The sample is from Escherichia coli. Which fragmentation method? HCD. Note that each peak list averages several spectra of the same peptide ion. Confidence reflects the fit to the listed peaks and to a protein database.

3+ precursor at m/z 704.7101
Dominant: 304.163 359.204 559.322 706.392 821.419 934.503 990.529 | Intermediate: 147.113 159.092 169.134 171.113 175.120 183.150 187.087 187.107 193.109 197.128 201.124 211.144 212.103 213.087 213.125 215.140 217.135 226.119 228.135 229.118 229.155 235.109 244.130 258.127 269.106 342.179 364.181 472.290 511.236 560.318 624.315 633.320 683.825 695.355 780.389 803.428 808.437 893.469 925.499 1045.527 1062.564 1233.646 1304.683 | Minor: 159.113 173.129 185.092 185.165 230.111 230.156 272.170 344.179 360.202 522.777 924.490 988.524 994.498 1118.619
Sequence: HMLELAIADKPLFTLDER - 99%
PTMs: none
Intensity explained: 31%
Backbone bonds with an ion: 13 of 17
Protein match: Nicotinate-nucleotide adenylyltransferase (nadD, P0A752)
Protein positions: 58-75
Species: Escherichia coli
Peak annotations: 175.120 = y1, 258.127 = y4-NH3++, 269.106 = b2, 304.163 = y2, 364.181 = b3-H2O, 511.236 = b4, 624.315 = b5, 633.320 = y5, 695.355 = b6, 780.389 = y6, 808.437 = b7, 893.469 = y7, 990.529 = y8, 994.498 = b9, 1118.619 = y9, 1233.646 = y10, 1304.683 = y11